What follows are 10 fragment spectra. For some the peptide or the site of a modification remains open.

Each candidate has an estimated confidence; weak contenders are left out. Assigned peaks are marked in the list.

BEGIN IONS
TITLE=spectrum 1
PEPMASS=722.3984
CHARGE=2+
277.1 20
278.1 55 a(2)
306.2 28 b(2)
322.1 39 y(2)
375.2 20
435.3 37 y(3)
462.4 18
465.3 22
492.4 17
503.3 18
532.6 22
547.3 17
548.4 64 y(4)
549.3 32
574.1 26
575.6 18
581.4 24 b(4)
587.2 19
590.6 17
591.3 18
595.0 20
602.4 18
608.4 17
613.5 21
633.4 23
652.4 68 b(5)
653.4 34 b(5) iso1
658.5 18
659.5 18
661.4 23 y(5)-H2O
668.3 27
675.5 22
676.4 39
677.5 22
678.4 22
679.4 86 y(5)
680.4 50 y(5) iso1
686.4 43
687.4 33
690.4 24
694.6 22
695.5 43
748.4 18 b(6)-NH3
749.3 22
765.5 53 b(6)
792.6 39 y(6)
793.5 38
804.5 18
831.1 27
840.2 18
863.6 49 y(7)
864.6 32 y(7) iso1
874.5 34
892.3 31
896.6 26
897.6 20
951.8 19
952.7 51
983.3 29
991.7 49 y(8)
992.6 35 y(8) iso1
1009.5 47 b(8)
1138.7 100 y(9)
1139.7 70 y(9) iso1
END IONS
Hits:
1) [Carbamidomethyl]-TFFQALMLLFR, 60%
Measured neutral mass: 1442.782 Da

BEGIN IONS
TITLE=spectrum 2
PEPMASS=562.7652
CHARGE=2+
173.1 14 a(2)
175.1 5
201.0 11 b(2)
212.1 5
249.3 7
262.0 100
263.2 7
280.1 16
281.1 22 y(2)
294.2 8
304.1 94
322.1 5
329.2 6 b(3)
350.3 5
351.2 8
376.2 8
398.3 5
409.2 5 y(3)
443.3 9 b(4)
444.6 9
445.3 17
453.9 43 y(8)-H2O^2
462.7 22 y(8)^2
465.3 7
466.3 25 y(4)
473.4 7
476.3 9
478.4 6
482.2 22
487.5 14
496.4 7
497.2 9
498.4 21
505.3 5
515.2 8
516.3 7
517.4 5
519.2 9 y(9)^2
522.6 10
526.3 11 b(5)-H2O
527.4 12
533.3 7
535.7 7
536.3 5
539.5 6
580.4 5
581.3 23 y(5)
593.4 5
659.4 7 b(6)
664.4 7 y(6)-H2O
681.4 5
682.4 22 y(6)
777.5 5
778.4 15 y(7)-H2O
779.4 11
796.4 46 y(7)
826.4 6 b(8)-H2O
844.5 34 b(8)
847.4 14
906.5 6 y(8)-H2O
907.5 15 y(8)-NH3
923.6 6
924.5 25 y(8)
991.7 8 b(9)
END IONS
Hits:
1) SLQNTDGKFN[Deamidated], 99%
Share of listed intensity explained: 43%
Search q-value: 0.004
From protein: BAG family molecular chaperone regulator 2 (Bag2, Q91YN9)
Measured neutral mass: 1123.516 Da

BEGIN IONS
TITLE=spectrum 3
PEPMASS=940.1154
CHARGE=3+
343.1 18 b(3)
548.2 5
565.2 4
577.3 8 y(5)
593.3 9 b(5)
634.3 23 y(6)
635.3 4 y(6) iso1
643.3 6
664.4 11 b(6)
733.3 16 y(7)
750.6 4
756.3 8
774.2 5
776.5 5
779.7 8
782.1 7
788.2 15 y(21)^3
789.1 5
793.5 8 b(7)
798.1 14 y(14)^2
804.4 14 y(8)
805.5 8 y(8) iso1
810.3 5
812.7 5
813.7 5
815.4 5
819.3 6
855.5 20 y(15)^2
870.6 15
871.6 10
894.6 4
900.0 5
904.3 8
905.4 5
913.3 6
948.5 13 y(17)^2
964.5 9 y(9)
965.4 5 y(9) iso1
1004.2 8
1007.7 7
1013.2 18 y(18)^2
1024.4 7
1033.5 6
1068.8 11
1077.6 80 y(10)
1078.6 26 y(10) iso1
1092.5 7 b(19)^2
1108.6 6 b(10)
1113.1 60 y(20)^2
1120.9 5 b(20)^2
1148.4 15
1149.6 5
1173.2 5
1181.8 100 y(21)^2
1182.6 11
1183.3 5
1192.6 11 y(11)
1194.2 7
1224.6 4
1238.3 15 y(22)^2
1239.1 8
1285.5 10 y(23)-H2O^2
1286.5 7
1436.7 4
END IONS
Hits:
1) NDLIHAEEGEDRFVDLC[Carbamidomethyl]AVGSPFAR as its M+1 isotope, 99%
Share of listed intensity explained: 69%
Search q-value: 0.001
From protein: Voltage-dependent N-type calcium channel subunit alpha-1B (Cacna1b, O55017)
Measured neutral mass: 2817.324 Da (M+1 peak)

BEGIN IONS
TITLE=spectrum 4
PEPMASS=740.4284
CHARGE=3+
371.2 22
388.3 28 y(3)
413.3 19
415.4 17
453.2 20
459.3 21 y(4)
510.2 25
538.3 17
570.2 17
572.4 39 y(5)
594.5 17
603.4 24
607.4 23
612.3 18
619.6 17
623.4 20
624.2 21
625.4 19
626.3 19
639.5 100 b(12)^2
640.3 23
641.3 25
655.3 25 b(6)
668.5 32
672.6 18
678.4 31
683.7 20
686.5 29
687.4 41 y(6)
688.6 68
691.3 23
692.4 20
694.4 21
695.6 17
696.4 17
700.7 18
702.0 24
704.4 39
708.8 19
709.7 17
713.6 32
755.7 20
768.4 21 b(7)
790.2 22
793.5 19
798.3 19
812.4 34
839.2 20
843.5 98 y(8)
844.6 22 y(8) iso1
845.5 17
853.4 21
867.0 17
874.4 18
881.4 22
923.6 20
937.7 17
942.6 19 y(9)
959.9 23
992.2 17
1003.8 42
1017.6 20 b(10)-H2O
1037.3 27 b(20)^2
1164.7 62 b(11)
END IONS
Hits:
1) N[Deamidated]GQLIQLPVAEIVVGDIAQIK, 85%
2) NGQLIQ[Deamidated]LPVAEIVVGDIAQIK, 5%
3) NGQ[Deamidated]LIQLPVAEIVVGDIAQIK, 5%
The peaks do not settle the modification site.
Share of listed intensity explained: 31%
From protein: Plasma membrane calcium-transporting ATPase 4 (Atp2b4, Q6Q477)
Measured neutral mass: 2218.263 Da

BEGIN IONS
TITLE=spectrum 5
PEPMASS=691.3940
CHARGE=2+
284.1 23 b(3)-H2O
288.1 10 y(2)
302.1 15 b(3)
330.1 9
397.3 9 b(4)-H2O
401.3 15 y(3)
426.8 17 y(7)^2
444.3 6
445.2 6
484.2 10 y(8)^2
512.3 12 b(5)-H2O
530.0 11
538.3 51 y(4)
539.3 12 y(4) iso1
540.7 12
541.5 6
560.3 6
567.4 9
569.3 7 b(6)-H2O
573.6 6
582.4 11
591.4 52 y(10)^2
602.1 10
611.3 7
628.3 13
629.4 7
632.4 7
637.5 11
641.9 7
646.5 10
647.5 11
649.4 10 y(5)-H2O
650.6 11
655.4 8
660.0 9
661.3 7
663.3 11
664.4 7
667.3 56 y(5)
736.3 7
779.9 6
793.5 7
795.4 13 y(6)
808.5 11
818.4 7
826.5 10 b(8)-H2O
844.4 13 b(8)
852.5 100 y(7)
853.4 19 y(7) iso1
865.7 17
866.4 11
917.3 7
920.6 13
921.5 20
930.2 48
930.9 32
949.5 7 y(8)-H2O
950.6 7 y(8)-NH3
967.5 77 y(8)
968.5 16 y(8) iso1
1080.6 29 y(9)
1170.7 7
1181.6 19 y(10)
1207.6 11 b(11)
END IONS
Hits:
1) SLTIN[Deamidated]GKEHLLR, 99%
Share of listed intensity explained: 60%
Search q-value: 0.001
Measured neutral mass: 1380.773 Da

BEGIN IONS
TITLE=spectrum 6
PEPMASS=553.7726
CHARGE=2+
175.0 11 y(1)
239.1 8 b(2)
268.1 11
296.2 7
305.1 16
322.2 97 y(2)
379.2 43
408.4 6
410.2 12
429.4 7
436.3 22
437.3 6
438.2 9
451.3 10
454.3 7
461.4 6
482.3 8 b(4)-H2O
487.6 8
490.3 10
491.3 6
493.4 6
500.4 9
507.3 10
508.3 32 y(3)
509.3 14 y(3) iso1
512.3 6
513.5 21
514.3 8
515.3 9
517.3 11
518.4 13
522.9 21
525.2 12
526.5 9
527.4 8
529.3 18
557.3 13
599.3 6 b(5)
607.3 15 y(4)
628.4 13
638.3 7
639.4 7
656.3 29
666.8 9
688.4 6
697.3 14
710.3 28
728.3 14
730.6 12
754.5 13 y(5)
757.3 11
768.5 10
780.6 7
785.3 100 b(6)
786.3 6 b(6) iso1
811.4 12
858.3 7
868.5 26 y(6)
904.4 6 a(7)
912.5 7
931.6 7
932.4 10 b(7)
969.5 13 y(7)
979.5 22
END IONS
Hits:
1) HTNFVE[Carbamidomethyl]FR, 50%
2) [Carbamidomethyl]-HTNFVEFR, 10%
The peaks do not settle the modification site.
Measured neutral mass: 1105.531 Da

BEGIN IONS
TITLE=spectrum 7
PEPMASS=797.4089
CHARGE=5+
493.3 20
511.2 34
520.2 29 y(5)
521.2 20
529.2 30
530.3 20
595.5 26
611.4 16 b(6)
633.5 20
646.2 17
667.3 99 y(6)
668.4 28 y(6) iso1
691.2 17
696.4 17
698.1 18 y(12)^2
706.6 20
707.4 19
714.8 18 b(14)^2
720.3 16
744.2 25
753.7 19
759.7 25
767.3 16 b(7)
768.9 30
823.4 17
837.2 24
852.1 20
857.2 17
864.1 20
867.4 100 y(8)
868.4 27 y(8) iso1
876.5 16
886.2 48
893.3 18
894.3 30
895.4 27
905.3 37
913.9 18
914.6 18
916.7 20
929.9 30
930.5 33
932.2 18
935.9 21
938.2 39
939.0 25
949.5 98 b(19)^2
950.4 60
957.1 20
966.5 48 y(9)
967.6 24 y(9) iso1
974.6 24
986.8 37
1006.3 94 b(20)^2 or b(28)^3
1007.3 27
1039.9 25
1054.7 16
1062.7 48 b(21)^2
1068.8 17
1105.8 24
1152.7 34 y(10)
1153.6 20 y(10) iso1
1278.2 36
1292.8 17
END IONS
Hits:
1) SPGQLQRPTGVAVHPSGDIIIADYDNKWVSIFSNDGK as its M+1 isotope, 90%
2) SPGQLQRPTGVAVHPSGDIIIADYDN[Deamidated]KWVSIFSNDGK, 10%
The 1 Da shift has two readings: isotope or deamidation.
Share of listed intensity explained: 38%
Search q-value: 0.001
Measured neutral mass: 3982.008 Da (M+1 peak)

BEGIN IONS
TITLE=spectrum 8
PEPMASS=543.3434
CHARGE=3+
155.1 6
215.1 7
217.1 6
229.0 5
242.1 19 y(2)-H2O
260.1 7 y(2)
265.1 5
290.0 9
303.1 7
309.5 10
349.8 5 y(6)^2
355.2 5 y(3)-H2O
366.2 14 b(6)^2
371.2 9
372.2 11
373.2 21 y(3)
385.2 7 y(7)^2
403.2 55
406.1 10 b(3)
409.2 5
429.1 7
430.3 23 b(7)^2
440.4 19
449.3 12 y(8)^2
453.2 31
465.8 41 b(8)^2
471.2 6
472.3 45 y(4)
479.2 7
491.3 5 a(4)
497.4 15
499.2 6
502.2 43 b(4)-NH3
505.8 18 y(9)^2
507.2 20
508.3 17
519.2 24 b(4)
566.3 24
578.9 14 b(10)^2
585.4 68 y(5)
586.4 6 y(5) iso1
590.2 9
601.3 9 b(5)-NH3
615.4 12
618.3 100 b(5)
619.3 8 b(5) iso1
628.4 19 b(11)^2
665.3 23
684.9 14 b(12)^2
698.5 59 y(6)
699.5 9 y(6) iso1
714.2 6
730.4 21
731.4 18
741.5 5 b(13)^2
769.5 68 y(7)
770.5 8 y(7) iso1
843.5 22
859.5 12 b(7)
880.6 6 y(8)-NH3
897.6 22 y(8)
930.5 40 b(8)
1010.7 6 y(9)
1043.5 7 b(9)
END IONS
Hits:
1) [Carbamidomethyl]-FSNLVLQALLVLLK, 30%
Measured neutral mass: 1627.008 Da

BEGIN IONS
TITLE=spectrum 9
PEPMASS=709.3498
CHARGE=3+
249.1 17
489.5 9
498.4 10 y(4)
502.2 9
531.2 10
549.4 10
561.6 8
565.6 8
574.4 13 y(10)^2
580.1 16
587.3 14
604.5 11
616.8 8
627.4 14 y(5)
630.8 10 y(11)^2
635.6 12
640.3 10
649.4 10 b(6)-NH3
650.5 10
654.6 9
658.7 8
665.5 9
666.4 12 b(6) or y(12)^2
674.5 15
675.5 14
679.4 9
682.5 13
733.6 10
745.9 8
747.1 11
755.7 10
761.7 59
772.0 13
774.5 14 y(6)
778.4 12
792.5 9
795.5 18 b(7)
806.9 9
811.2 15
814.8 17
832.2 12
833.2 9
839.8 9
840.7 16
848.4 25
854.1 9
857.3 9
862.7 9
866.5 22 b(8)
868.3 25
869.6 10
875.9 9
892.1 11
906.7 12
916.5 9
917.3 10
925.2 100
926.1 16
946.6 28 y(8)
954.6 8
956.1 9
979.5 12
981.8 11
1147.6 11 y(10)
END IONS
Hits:
1) VTE[Dehydrated]QLIEAISNGDFESYTK, 40%
2) VT[Dehydrated]EQLIEAISNGDFESYTK, 30%
3) VTEQLIE[Dehydrated]AISNGDFESYTK, 15%
The peaks do not settle the modification site.
Measured neutral mass: 2125.028 Da

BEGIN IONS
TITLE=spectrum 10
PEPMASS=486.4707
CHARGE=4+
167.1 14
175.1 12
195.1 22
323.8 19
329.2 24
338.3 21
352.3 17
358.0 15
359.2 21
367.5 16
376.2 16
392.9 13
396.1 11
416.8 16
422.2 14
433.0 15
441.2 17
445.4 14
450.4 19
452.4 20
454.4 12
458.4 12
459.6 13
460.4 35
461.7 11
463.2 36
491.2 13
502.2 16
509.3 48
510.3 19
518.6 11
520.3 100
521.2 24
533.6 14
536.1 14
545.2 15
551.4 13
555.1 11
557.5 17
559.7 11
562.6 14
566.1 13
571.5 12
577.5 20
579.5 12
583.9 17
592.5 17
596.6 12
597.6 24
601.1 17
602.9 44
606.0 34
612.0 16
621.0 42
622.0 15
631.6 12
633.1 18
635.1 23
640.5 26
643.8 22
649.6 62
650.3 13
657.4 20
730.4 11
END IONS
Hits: no peptide assigned
Measured neutral mass: 1941.854 Da

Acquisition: The study's record names Mus musculus and Rattus norvegicus. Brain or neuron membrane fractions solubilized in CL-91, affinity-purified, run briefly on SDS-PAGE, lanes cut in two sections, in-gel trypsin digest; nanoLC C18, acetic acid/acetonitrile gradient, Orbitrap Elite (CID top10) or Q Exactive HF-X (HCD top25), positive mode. Recorded for this sample: material: brain membrane fraction; treatment: affinity purification with anti-NRX1A; method: Orbitrap Elite, CID top10. Digestion of the proteins employed trypsin. Low-resolution MS/MS; allow 0.5 m/z on fragment masses.